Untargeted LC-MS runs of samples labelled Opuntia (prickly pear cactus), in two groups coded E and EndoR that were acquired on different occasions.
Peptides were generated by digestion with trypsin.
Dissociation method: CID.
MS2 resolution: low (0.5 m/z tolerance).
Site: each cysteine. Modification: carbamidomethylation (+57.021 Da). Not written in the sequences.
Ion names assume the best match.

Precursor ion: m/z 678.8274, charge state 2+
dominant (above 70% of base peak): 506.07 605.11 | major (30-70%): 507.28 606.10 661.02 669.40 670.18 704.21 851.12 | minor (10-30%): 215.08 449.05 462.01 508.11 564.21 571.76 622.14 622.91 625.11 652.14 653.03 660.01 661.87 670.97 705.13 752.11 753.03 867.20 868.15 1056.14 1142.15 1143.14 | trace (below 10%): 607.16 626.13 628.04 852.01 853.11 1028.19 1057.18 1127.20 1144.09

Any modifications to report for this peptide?
The answer is no.

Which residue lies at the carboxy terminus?
K, lysine.

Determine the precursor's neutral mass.
Take the m/z, subtract 1.00728, multiply what remains by 2, and you get 1355.640 Da.

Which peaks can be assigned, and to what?
b2 215.08 | y5 449.05 | a4 462.01 | y6 506.07 | y11++ 571.76 | y7 605.11 | y7 isotope 606.10 | y12++ 622.14 | a5 625.11 | b5 653.03 | precursor-H2O++ 669.40 | y8 704.21 | b6 752.11 | b6 isotope 753.03 | b7 851.12 | b7 isotope 852.01 | y9 867.20 | y9 isotope 868.15

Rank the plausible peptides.
1) LTDCYVVGSAGSK (confident)

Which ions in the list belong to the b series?
b2, b5, b6 and b7.